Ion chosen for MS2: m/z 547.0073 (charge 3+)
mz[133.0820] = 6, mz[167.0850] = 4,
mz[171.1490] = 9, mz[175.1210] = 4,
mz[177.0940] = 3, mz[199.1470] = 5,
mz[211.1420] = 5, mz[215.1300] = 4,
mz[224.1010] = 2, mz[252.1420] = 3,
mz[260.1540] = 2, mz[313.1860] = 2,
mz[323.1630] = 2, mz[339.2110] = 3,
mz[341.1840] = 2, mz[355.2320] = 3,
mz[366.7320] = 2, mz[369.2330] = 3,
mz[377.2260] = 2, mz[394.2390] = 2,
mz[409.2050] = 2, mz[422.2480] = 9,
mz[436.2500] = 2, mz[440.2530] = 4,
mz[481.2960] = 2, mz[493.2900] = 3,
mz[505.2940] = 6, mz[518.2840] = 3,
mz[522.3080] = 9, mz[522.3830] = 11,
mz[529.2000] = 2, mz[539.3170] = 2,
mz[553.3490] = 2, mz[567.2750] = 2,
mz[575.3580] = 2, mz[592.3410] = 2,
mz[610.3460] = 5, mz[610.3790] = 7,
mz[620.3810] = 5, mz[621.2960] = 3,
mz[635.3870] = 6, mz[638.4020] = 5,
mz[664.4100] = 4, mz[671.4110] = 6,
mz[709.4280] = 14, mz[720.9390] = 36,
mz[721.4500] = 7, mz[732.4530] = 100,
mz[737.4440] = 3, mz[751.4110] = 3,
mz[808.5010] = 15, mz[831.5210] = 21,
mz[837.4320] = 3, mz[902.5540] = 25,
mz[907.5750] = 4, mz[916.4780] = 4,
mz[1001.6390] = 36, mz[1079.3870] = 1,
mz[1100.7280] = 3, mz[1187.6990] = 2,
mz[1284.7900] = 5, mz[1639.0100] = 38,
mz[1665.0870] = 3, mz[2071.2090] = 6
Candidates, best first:
- VVVGPSVVAVPLPLHR	0.99
Modifications: none; Formula: C77H131N21O18; Calculated monoisotopic mass: 1637.9981 Da; Error: +1.2 ppm; Explained intensity: 72%; Protein match: Alpha-2-HS-glycoprotein (AHSG, P12763); Protein's organism: Bos taurus; Neutral mass: 1638.000 Da
Fragment assignments:
| m/z | ion |
|---|---|
| 732.4530 | y6 |
| 1639.0100 | parent |
| 1001.6390 | y9 |
| 720.9390 | y14++ |
| 902.5540 | y8 |
| 831.5210 | y7 |
| 808.5010 | b9 |
| 171.1490 | a2 |
| 522.3080 | y4 |
| 721.4500 | y14++ 13C |
| 671.4110 | y13++ |
| 635.3870 | y5 |
| 505.2940 | y4-NH3 |
| 211.1420 | int(PL) |
| 638.4020 | b7 |
| 620.3810 | b7-H2O |
| 199.1470 | b2 |
| 1284.7900 | y12 |
| 175.1210 | y1 |
| 907.5750 | b10 |
| 355.2320 | b4 |
| 1100.7280 | y10 |
| 737.4440 | b8 |
| 539.3170 | b6 |
| 366.7320 | y6++ |
| 341.1840 | int(VGPS) |
| 1187.6990 | y11 |

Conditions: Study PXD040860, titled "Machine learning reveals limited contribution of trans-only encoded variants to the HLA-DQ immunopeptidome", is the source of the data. Organism: Homo sapiens. Recorded for this sample: run type: fraction series; strain: IHW09093; material: HLA-homozygous B lymphoblastoid cells; medium: RPMI with 15% fetal bovine serum and sodium pyruvate; extract: HLA-DQ-bound peptides (SPVL3 antibody affinity eluate); fraction: RP-HPLC fraction 22. Protease treatment was omitted before the peptides were measured. The instrument was TripleTOF 5600.